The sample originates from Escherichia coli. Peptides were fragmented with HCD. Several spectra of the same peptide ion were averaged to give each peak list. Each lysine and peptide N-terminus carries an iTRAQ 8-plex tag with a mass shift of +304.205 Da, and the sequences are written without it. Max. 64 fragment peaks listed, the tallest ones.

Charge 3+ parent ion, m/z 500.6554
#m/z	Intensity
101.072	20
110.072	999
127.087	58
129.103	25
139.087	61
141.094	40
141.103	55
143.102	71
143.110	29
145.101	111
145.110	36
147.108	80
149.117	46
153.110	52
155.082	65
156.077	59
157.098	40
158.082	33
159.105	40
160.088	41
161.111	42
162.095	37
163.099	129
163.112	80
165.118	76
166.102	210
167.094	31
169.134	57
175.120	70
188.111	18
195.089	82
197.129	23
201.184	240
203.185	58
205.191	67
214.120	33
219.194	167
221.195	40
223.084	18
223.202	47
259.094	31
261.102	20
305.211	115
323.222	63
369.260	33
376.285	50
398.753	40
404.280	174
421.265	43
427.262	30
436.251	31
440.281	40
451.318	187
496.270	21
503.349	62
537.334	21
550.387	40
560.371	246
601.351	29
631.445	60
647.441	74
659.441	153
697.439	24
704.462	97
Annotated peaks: 110.07 [H immonium], 127.09 [int(GP-CO)], 129.10 [int(VG-CO)], 155.08 [int(GP)], 157.10 [int(VG)], 167.09 [int(HG-CO)], 169.13 [int(PV-CO)], 195.09 [int(HG)], 197.13 [int(PV)], 305.21 [tag ion], 376.29 [a1], 398.75 [b5++], 404.28 [b1], 421.27 [y5++], 427.26 [b6++], 451.32 [y1], 503.35 [b2], 550.39 [y2], 560.37 [b3], 631.45 [a4], 647.44 [y3], 659.44 [b4], 704.46 [y4]
Top hit: VVGVHGPVK 99%
Molecular formula: C55[13C]14H118N18[15N]2O16 | Calculated monoisotopic mass: 1498.9445 Da | Share of listed intensity explained: 53% | Cleavages seen: 8 of 8 | Species: Escherichia coli | Order not shown by the fragments: none